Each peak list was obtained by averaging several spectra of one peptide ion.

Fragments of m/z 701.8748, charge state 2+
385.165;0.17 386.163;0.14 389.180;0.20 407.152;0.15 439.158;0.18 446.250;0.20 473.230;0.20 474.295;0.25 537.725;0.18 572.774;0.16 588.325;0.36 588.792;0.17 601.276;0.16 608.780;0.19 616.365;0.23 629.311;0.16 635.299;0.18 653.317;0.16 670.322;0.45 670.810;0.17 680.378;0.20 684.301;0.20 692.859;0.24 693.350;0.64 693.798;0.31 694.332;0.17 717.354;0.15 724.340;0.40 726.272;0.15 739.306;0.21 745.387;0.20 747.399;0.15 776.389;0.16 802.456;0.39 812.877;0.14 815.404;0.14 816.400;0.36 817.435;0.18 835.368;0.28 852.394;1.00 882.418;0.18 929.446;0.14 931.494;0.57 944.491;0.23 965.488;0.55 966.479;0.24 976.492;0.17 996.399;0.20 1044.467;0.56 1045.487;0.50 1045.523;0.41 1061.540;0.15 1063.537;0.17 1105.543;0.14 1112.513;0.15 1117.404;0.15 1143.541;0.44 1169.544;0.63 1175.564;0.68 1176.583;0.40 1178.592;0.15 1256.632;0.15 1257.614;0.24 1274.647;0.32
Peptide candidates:
1. KVDEETLNDVIK (near certain)
Calculated mass: 1401.7351 Da
Intensity explained: 38%
Cleavages seen: 9 of 11
Residues the ladder does not order: D3-E4, T6-L7
Peaks accounted for: 474.295 = y4 | 588.325 = y5 | 601.276 = b5 | 629.311 = y11-NH3^2+ | 684.301 = b6-H2O | 692.859 = precursor-H2O^2+ | 693.350 = precursor-NH3^2+ | 802.456 = y7 | 815.404 = b7 | 929.446 = b8 | 931.494 = y8 | 1044.467 = b9 | 1045.487 = b9 isotope | 1143.541 = b10 | 1175.564 = y10 | 1176.583 = y10 isotope | 1256.632 = b11 | 1257.614 = y11-NH3 | 1274.647 = y11

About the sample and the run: The material is from Zea mays. Precursor fragmentation: CID.